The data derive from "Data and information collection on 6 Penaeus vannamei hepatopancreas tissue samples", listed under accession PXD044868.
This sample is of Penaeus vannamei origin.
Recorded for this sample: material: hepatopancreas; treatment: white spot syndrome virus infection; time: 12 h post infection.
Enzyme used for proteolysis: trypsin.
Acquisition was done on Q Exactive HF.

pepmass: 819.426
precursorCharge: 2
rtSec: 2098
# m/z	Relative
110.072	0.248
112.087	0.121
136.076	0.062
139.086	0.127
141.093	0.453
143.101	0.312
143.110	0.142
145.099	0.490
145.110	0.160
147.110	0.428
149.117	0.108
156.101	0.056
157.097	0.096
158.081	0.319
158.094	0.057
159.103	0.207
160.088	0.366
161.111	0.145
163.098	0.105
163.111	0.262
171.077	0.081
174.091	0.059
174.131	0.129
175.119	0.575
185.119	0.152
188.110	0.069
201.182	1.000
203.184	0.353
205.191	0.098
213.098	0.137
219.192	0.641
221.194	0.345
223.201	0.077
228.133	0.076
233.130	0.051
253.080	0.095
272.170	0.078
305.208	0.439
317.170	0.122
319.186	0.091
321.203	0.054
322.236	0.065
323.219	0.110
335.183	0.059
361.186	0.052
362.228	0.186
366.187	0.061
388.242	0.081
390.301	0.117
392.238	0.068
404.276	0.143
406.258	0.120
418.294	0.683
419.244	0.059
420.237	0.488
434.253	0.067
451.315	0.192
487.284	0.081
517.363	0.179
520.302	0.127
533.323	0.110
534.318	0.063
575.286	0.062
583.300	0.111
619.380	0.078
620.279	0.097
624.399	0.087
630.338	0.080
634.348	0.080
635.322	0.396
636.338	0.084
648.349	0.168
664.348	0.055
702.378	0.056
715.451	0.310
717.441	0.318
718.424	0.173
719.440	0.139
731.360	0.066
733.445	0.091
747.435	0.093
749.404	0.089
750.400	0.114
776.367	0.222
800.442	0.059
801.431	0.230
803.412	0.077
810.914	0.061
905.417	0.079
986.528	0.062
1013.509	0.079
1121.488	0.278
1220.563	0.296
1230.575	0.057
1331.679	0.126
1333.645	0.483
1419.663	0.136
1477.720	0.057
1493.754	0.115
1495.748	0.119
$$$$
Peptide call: (+304.21)-LVSEEGVGMAGER (prob. 0.99)
Molecular formula: C61[13C]7H116N19[15N]O24S; Explained intensity: 17%; Bonds covered: 7 of 12; From protein: Putative cytoplasmic FMR1-interacting protein (C7M84_022327, A0A3R7T0R6); Residues: 297-309; Taxon: Penaeus vannamei; Order taken from the database: S3-E4, G6-V7, G8-A10, G11-E12
Peak annotations: 112.087 = imm(R-NH3); 158.094 = y1-NH3; 175.119 = y1; 361.186 = y3; 390.301 = a1; 418.294 = b1; 517.363 = b2; 620.279 = y6; 733.445 = b4; 776.367 = y8; 810.914 = precursor-NH3^2; 905.417 = y9; 1121.488 = y11; 1220.563 = y12